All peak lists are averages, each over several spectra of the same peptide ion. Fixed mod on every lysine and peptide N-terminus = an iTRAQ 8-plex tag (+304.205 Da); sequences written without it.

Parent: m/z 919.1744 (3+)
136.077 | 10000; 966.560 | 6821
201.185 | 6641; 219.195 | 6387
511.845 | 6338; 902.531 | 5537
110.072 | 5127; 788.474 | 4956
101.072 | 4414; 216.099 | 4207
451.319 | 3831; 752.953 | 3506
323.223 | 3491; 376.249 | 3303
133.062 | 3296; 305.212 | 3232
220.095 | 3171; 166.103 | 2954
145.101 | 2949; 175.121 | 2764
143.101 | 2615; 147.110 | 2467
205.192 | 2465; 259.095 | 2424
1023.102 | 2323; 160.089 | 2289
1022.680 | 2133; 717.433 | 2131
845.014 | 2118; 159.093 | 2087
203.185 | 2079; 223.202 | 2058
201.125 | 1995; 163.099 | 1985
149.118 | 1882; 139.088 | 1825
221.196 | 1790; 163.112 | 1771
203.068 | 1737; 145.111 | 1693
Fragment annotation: 133.062 y1 +N; 220.095 y2 +S; 376.249 b1 +A; 1022.680 b4 +TLK; 511.845 b4++; 717.433 b8++; 752.953 b9++ +A; 788.474 b10++ +A; 845.014 b11++ +L; 902.531 b12++ +D; 966.560 b13++ +Q; 1023.102 b14++ +L; 203.068 y2-NH3; 201.125 internal-LS; 216.099 internal-SQ; 101.072 imm Q; 136.077 imm Y; 305.212 intact tag
Best candidate: ATLKPEGQAALDQLYSQLSN
Estimated probability: 0.99
Molecular formula: C107[13C]14H199N31[15N]2O39
Monoisotopic mass: 2754.5013 Da
Residues the ladder does not order: T2-K4, P5-Q8, Y15-L18

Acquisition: Species sampled: Escherichia coli. Fragmentation technique: HCD.